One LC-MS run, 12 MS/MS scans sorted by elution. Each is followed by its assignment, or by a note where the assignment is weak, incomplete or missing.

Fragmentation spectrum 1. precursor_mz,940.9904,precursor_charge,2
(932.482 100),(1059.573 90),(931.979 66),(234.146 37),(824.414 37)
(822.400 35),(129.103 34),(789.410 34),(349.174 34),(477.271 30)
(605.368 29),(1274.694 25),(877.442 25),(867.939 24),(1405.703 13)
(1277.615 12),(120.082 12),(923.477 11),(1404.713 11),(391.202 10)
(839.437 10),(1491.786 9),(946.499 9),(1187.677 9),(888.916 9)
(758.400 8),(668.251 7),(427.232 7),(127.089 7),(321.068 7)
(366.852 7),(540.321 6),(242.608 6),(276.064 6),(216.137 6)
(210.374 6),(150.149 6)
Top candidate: FGVSSESKPEEVKKDSK, very high, 99%
Chemical formula: C81H133N21O30; Bonds covered: 10 of 16; Precursor neutral mass: 1879.966 Da; Residues whose order the peaks leave open: F1-V3, S5-E6, P9-V12
Explained peaks:
y2+ +SK	234.146
y3+ +D	349.174
y4+ +K	477.271
y5+ +K	605.368
y9+	1059.573
y10+ +K	1187.677
y11+ +S	1274.694
y14++ +SSE	789.410
b4+	391.202
b8+	822.400
b13+	1404.713
b15++ +KD	824.414
b16++ +S	867.939
y1-H2O+	129.103
y2-H2O+	216.137
b14-NH3++	758.400
precursor-H2O++	931.979
precursor-NH3++	932.482
Imm-F	120.082

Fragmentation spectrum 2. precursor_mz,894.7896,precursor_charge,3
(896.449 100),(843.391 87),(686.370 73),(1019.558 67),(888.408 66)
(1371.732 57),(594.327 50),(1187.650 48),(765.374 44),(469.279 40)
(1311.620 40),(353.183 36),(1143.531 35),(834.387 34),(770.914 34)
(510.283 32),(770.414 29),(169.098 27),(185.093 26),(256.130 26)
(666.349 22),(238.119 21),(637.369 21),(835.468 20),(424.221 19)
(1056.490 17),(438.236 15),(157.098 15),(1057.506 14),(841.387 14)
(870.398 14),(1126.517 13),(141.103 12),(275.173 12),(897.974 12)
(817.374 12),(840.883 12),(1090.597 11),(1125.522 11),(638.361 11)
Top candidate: ASNEKESAAPASPAPSPAPSPTPAPPQK, high, 90%
Chemical formula: C116H184N32O41; Bonds covered: 12 of 27; Precursor neutral mass: 2681.347 Da; Residues whose order the peaks leave open: A1-A8, P10-A11, P13-A14, P15-S16, P19-S20, P21-T22, P23-A24, Q27-K28
Explained peaks:
y2+ +QK	275.173
y4+ +PP	469.279
y6+ +PA	637.369
y8+ +PT	835.468
y10+ +PS	1019.558
y10++	510.283
y11+ +A	1090.597
y12+ +P	1187.650
y12++	594.327
y14+ +PS	1371.732
y14++	686.370
y16++ +PA	770.414
y19++ +PAS	897.974
b8+	817.374
b9+ +A	888.408
b11+ +PA	1056.490
b12+ +S	1143.531
b14+ +PA	1311.620
b9-H2O+	870.398
b12-H2O+	1125.522
b12-NH3+	1126.517
int. AP-CO	141.103
int. SP-CO	157.098
int. AP	169.098
int. SP	185.093
int. PAS-H2O	238.119
int. PAS	256.130
int. PASP	353.183
int. PASPA	424.221
y16++ M+1	770.914

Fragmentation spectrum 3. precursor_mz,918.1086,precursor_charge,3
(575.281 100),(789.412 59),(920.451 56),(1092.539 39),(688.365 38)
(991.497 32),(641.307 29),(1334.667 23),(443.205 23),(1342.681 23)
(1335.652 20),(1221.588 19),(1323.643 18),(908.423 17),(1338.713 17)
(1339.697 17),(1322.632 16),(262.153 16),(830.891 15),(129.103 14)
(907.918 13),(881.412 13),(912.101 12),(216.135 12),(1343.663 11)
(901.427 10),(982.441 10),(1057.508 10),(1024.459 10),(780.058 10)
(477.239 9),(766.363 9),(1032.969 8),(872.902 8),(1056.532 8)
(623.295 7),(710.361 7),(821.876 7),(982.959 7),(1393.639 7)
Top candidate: SKIKDDGPSQSESATETAMTLPSESR, high, 90%
Chemical formula: C111H186N32O47S; Bonds covered: 11 of 25; Precursor neutral mass: 2751.304 Da; Residues whose order the peaks leave open: S1-K2, I3-Q10, S11-A14, P22-E24, S25-R26
Explained peaks:
y2+ +SR	262.153
y5+ +PSE	575.281
y6+ +L	688.365
y7+ +T	789.412
y8+ +M	920.451
y9+ +A	991.497
y10+ +T	1092.539
y11+ +E	1221.588
y12+ +T	1322.632
b2+ +SK	216.135
b10+	1056.532
b15++	766.363
b16++ +E	830.891
b17++ +T	881.412
b19++ +AM	982.441
b20++ +T	1032.969
b16-H2O++	821.876
b17-NH3++	872.902
b18-H2O++	907.918
b18-NH3++	908.423
b20-NH3++	1024.459
precursor-H2O+++	912.101
y12+ M+1	1323.643

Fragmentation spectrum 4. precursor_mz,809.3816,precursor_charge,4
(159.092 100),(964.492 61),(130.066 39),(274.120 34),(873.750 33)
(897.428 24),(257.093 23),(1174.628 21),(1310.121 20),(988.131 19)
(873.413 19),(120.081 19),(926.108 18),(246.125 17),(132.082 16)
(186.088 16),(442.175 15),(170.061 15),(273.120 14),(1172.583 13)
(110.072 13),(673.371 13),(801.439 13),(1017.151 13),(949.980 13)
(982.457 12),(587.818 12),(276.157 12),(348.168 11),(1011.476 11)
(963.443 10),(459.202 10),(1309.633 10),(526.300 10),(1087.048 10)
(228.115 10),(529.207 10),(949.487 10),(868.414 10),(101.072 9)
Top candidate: WSGQSAGGC(cam)GNFQETHKNNPIYQFHIEK, high, 90%
Chemical formula: C142H204N42O44S; Bonds covered: 12 of 27; Precursor neutral mass: 3233.497 Da; Residues whose order the peaks leave open: W1-S2, G3-Q4, S5-A6, G7-C9, G10-N11, F12-Q13, E14-N19, P20-I21, H25-I26, E27-K28
Explained peaks:
y2+ +EK	276.157
y4+ +HI	526.300
y5+ +F	673.371
y6+ +Q	801.439
y7+ +Y	964.492
y9+ +PI	1174.628
y9++	587.818
y15++	949.487
y17++ +FQ	1087.048
y19++ +GN	1172.583
y22++ +GGC(cam)	1309.633
y22+++	873.413
y24+++ +SA	926.108
b2+ +WS	274.120
b4+ +GQ	459.202
y2-NH3++	130.066
b4-NH3+	442.175
b5-NH3+	529.207
a2+	246.125
int. GQ	186.088
int. SGQ	273.120
Imm-Q	101.072
Imm-H	110.072
Imm-F	120.081
Imm-W	159.092
y22+++ M+1	873.750

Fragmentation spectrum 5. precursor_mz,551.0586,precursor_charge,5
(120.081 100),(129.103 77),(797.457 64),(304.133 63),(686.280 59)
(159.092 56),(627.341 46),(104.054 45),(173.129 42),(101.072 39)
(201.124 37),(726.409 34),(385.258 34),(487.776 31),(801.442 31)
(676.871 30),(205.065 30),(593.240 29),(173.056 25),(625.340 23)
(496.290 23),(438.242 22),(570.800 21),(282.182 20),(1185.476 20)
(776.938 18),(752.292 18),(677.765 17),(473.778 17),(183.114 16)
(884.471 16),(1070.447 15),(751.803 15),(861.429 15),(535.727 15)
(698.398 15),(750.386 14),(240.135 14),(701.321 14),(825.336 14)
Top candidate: LKPHQVDGVQFMWDC(cam)C(cam)C(cam)ESVKK, high, 90%
Chemical formula: C118H183N33O35S4; Bonds covered: 8 of 21; Precursor neutral mass: 2750.257 Da; Residues whose order the peaks leave open: L1-G8, C17-K22
Explained peaks:
y6+	750.386
y8+ +C(cam)C(cam)	1070.447
y8++	535.727
y9+ +D	1185.476
y9++	593.240
y10++ +W	686.280
y11++ +M	751.803
y12++ +F	825.336
b8++	438.242
b9++ +V	487.776
b11++ +QF	625.340
y1-H2O+	129.103
y10-NH3++	677.765
Imm-Q	101.072
Imm-M	104.054
Imm-F	120.081
Imm-W	159.092

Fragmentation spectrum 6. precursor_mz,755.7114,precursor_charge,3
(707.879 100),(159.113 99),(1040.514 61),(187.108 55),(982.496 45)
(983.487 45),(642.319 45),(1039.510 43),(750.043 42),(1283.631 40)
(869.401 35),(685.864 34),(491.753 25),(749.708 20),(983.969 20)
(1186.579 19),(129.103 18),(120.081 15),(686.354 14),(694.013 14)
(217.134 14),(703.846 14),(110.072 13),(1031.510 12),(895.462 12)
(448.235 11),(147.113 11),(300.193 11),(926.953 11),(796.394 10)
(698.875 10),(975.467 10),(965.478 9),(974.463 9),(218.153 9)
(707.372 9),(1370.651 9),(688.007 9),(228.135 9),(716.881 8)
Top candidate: SVLNKESHSPFGLDSFNSTAK, very high, 99%
Chemical formula: C99H153N27O34; Bonds covered: 10 of 20; Precursor neutral mass: 2264.112 Da; Residues whose order the peaks leave open: S1-V2, N4-H8, D14-T19
Explained peaks:
y1+ +K	147.113
y2+ +A	218.153
y8+	869.401
y10+ +GL	1039.510
y11+ +F	1186.579
y13+ +SP	1370.651
b2+ +SV	187.108
b3+ +L	300.193
b8+	895.462
b8++	448.235
b9+ +S	982.496
b9++	491.753
b12+ +PFG	1283.631
b12++	642.319
b13++ +L	698.875
y1-H2O+	129.103
y18-H2O++	974.463
y19-NH3++	1031.510
b9-NH3+	965.478
a2+	159.113
precursor-H2O+++	749.708
precursor-NH3+++	750.043
int. LN	228.135
Imm-H	110.072
Imm-F	120.081

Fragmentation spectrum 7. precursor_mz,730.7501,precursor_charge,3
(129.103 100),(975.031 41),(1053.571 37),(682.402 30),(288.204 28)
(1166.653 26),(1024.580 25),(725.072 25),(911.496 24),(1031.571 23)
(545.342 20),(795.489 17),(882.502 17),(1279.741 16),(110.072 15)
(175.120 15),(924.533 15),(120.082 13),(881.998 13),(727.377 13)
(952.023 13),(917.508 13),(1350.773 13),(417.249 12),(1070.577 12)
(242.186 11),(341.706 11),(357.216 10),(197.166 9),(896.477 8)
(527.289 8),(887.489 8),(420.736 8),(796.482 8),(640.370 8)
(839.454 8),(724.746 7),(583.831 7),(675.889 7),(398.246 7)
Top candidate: KLDAGNQLALIEELHKEIR, very high, 99%
Chemical formula: C96H164N28O30; Bonds covered: 16 of 18; Precursor neutral mass: 2189.228 Da; Residues whose order the peaks leave open: G5-Q7
Explained peaks:
y1+ +R	175.120
y2+ +I	288.204
y3+ +E	417.249
y4+ +K	545.342
y5+ +H	682.402
y5++	341.706
y6+ +L	795.489
y6++	398.246
y7+ +E	924.533
y8+ +E	1053.571
y8++	527.289
y9+ +I	1166.653
y9++	583.831
y10+ +L	1279.741
y10++	640.370
y11+ +A	1350.773
y11++	675.889
y15++	881.998
y16++ +A	917.508
y17++ +D	975.031
y18++ +L	1031.571
b2+ +KL	242.186
b3+ +D	357.216
b7+	727.377
b8++ +L	420.736
b9+ +A	911.496
b10+ +L	1024.580
b16++	887.489
b17++ +E	952.023
precursor-H2O+++	724.746
precursor-NH3+++	725.072
Imm-H	110.072
y15++ M+1	882.502

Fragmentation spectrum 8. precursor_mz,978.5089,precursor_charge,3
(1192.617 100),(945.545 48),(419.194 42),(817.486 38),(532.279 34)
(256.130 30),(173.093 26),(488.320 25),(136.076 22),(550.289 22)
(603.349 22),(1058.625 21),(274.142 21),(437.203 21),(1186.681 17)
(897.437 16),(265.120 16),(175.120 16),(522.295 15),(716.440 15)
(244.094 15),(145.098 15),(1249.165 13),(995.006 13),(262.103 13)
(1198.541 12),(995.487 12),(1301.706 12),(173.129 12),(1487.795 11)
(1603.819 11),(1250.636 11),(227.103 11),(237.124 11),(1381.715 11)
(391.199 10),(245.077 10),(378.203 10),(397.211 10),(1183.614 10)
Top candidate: TATYLPEVAKEQDWDQIQTIDSLLR, very high, 99%
Chemical formula: C130H205N33O44; Bonds covered: 14 of 24; Precursor neutral mass: 2932.505 Da; Residues whose order the peaks leave open: T1-A2, P6-D13, S22-L24
Explained peaks:
y1+ +R	175.120
y4+ +SLL	488.320
y5+ +D	603.349
y6+ +I	716.440
y7+ +T	817.486
y8+ +Q	945.545
y9+ +I	1058.625
y10+ +Q	1186.681
y11+ +D	1301.706
y12+ +W	1487.795
y20++	1192.617
y21++ +L	1249.165
b2+ +TA	173.093
b3+ +T	274.142
b4+ +Y	437.203
b5+ +L	550.289
y20-H2O++	1183.614
b3-H2O+	256.130
b4-H2O+	419.194
b5-H2O+	532.279
a2+	145.098
a5+	522.295
int. PE	227.103
int. TY-CO	237.124
int. QD	244.094
int. TY	265.120
int. TYL	378.203
int. PEVA	397.211
Imm-Y	136.076

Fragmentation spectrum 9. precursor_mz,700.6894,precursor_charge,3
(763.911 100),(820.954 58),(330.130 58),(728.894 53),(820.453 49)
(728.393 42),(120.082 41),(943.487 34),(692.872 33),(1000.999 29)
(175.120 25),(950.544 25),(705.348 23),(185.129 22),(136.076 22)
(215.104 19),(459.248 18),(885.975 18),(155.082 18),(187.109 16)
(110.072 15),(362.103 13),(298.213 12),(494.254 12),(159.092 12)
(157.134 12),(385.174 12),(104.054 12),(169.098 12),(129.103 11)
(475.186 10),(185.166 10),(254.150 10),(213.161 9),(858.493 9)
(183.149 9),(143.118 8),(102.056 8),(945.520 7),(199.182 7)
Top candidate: VDDMLAAGLLEELRDFHR, high, 90%
Chemical formula: C91H146N26O29S; Bonds covered: 8 of 17; Precursor neutral mass: 2099.046 Da; Residues whose order the peaks leave open: L5-A6, G8-D15, F16-H17
Explained peaks:
y1+ +R	175.120
y3+ +FH	459.248
y11++	692.872
y12++ +A	728.393
y14++ +LA	820.453
y15++ +M	885.975
y16++ +D	943.487
y17++ +D	1000.999
b2+ +VD	215.104
b3+ +D	330.130
a2+	187.109
int. LA-CO	157.134
int. LA	185.129
int. DDM	362.103
int. DDML	475.186
Imm-E	102.056
Imm-M	104.054
Imm-H	110.072
Imm-F	120.082
y12++ M+1	728.894
y14++ M+1	820.954

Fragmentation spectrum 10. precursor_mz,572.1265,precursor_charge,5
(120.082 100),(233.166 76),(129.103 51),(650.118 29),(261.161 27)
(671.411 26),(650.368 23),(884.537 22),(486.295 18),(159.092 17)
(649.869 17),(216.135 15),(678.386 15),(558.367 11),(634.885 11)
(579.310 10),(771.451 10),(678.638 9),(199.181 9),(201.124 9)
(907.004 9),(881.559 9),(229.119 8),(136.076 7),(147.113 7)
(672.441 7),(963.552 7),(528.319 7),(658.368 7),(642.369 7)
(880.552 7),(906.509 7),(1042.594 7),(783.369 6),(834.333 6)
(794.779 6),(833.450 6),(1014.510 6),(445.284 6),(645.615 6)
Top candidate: FISKVEEVLNDWKLIGNSLGKPLEK, high, 90%
Chemical formula: C132H214N32O38; Bonds covered: 10 of 24; Precursor neutral mass: 2855.596 Da; Residues whose order the peaks leave open: F1-I2, S3-E7, N10-D11, W12-K13, G16-L19, G20-K21, P22-E24
Explained peaks:
y1+ +K	147.113
y4+ +PLE	486.295
y6+ +GK	671.411
y10+	1042.594
y12++ +LI	634.885
y14+++ +WK	528.319
y16++ +ND	906.509
y17+++ +L	642.369
b2+ +FI	261.161
b7+	833.450
y1-H2O+	129.103
a2+	233.166
int. IS	201.124
int. SK	216.135
int. VE	229.119
Imm-F	120.082
Imm-W	159.092
y16++ M+1	907.004

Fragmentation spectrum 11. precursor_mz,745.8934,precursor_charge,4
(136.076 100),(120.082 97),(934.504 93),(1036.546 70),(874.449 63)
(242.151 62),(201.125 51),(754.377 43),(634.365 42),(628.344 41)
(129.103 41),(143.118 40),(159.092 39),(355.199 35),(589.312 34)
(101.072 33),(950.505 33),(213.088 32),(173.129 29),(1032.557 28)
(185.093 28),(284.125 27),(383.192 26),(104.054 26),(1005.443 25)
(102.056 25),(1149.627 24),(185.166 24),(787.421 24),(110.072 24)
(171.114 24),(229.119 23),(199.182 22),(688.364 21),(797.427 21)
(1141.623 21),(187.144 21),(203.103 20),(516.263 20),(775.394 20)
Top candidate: ETAVN(deam)GQGELIPLKNIEGELSSAIHMTK, low, 45%; ETAVNGQ(deam)GELIPLKNIEGELSSAIHMTK, very low, 5%; ETAVNGQGELIPLKNIEGELSSAIHMTK via the M+1 peak, very low, 5%
Precursor neutral mass: 2979.544 Da
Explained peaks for the first candidate:
y4+	516.263
y7+ +SAI	787.421
y8+ +S	874.449
y17++	934.504
y26++++	688.364
y1-H2O+	129.103
b2-H2O+	213.088
b3-H2O+	284.125
b4-H2O+	383.192
a1+	102.056
a2+	203.103
Imm-Q	101.072
Imm-M	104.054
Imm-H	110.072

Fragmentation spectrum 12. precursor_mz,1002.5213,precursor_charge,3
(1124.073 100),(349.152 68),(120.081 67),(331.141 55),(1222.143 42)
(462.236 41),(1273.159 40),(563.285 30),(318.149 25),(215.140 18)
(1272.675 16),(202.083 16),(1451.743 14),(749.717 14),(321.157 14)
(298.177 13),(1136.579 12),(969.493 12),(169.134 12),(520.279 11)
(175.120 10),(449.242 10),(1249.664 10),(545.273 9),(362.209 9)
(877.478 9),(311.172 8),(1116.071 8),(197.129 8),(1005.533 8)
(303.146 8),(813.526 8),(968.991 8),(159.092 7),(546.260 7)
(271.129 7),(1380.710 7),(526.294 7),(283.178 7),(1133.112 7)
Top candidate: (carb)-ASFITPVPGGVGPMTVAMLMQSTVESAKR, high, 90%
Chemical formula: C130H217N35O40S3; Bonds covered: 13 of 28; Precursor neutral mass: 3004.542 Da; Residues whose order the peaks leave open: A1-S2, P6-V7, P8-V11, G12-V16, S22-K28
Explained peaks:
y1+ +R	175.120
y8+	877.478
y9+ +Q	1005.533
y10+ +M	1136.579
y11+ +L	1249.664
y12+ +M	1380.710
y13+ +A	1451.743
y18++	968.991
y22++	1124.073
y24++ +PV	1222.143
b2+ +(carb)-AS	202.083
b3+ +F	349.152
b4+ +I	462.236
b5+ +T	563.285
b3-H2O+	331.141
b5-H2O+	545.273
a3+	321.157
int. PV-CO	169.134
int. PV	197.129
int. IT	215.140
int. TPV	298.177
int. VPGG	311.172
int. FIT	362.209
int. SFIT	449.242
Imm-F	120.081
y18++ M+1	969.493

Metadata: The sample was taken from Homo sapiens. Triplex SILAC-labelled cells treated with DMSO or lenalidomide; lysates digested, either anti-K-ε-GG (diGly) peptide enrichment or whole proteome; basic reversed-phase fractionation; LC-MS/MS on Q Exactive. Sample conditions: extract: whole proteome; method: triplex SILAC (light/medium/heavy), basic reversed-phase fractionation, Q Exactive; silac mix: light DMSO, medium lenalidomide 1 uM, heavy lenalidomide 10 uM; fraction: 13. Proteolysis: trypsin. Fragmentation by HCD.